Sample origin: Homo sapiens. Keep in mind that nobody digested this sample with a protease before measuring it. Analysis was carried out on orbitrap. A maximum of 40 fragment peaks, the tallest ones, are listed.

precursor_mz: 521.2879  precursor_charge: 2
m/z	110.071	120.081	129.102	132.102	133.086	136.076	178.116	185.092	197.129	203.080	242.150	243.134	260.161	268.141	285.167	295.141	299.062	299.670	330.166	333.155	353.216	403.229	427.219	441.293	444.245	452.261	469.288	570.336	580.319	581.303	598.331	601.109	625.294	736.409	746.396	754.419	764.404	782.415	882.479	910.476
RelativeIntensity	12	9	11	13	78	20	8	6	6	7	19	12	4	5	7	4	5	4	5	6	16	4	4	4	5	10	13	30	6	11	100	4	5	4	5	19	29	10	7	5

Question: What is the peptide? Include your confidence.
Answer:
* QRLAEPSQL (confidence 99%)

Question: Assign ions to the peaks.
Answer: 598.331 -> b5 | 570.336 -> a5 | 764.404 -> b7-H2O | 754.419 -> a7 | 242.150 -> y2-H2O | 469.288 -> b4 | 132.102 -> y1 | 243.134 -> y2-NH3 | 581.303 -> b5-NH3 | 782.415 -> b7 | 452.261 -> b4-NH3 | 882.479 -> a8 | 285.167 -> b2 | 580.319 -> b5-H2O | 185.092 -> int(PS) | 268.141 -> b2-NH3 | 444.245 -> y4 | 910.476 -> b8 | 330.166 -> y3-NH3 | 299.670 -> b5++ | 441.293 -> a4 | 427.219 -> y4-NH3 | 260.161 -> y2

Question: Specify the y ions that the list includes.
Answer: y1, y2 and y4.

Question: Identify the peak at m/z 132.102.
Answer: m/z 132.102 = y1; the last residue (L), charge 1+.

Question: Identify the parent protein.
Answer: Junction plakoglobin (JUP, P14923), residues 114 to 122.

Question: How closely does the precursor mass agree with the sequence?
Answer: The theoretical value, m/z 521.2880, yields a relative error of -0.2 ppm.